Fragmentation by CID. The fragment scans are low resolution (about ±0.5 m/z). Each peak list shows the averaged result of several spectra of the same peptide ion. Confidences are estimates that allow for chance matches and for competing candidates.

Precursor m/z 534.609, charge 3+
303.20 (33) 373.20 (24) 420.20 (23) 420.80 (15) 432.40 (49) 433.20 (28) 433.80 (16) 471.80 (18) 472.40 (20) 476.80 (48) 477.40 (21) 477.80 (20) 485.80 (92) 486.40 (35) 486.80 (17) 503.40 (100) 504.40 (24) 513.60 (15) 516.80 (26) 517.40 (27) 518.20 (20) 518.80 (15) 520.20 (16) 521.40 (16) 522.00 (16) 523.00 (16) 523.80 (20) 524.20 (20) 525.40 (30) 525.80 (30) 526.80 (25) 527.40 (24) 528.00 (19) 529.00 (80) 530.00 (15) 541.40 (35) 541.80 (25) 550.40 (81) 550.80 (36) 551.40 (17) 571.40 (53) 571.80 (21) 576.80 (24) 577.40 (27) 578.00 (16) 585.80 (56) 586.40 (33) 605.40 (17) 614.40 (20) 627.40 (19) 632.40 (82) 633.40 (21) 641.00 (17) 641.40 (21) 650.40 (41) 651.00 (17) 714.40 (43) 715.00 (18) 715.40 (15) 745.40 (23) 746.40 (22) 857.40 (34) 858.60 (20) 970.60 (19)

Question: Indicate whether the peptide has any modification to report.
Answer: None to report.

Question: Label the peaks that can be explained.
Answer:
y4: 503.40
b8++: 485.80
y5: 632.40
b9++: 550.40
prec-H2O+++: 529.00
b10++: 585.80
y3: 432.40
b12++: 714.40
b11++: 650.40
b7: 857.40
y2: 303.20
y6++: 373.20
y4 isotope: 504.40
y6: 745.40
y5 isotope: 633.40
b7 isotope: 858.60
y5-H2O: 614.40
b5: 627.40
b8: 970.60

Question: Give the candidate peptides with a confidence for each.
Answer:
1. VRELETEIEAEQR (confidence 0.99)

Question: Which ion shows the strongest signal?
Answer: What appears at m/z 503.40 is y4, namely the last 4 residues (AEQR), charge 1+.